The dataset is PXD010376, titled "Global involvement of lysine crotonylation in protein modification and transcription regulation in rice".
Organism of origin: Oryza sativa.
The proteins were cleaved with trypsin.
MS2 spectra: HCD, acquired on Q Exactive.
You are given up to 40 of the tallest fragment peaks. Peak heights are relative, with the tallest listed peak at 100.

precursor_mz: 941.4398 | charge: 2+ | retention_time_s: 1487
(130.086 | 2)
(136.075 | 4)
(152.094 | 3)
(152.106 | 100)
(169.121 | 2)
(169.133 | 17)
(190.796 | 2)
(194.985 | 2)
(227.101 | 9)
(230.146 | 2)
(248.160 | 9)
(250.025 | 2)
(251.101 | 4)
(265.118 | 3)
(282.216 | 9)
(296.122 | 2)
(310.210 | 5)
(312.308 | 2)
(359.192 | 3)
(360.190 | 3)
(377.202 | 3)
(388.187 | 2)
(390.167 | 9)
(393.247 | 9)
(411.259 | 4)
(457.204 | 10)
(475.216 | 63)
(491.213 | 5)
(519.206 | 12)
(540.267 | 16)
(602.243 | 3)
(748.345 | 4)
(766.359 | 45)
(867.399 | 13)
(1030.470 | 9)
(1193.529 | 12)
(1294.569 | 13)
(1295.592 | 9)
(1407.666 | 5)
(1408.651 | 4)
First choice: DYK(+68.03)LTYYTPEYETK
Confidence: very high, 99%
Molecular formula: C89H124N16O29; Calculated monoisotopic mass: 1880.8720 Da; Precursor mass error: -3.7 ppm; Share of listed intensity explained: 66%; Cleavages seen: 9 of 13; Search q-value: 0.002
Identified fragments: 130.086 [y1-NH3], 136.075 [imm. Y], 227.101 [internal-PE], 230.146 [y2-H2O], 248.160 [y2], 251.101 [a2], 265.118 [internal-TY], 282.216 [internal-K(+68.03)L-CO], 310.210 [internal-K(+68.03)L], 359.192 [y3-H2O], 360.190 [internal-YK(+68.03)], 377.202 [y3], 390.167 [internal-PEY], 393.247 [internal-K(+68.03)LT-H2O], 411.259 [internal-K(+68.03)LT], 457.204 [b3-H2O], 475.216 [b3], 491.213 [internal-YTPE], 519.206 [internal-PEYE], 540.267 [y4], 748.345 [y6-H2O], 766.359 [y6], 867.399 [y7], 1030.470 [y8], 1193.529 [y9], 1294.569 [y10], 1407.666 [y11]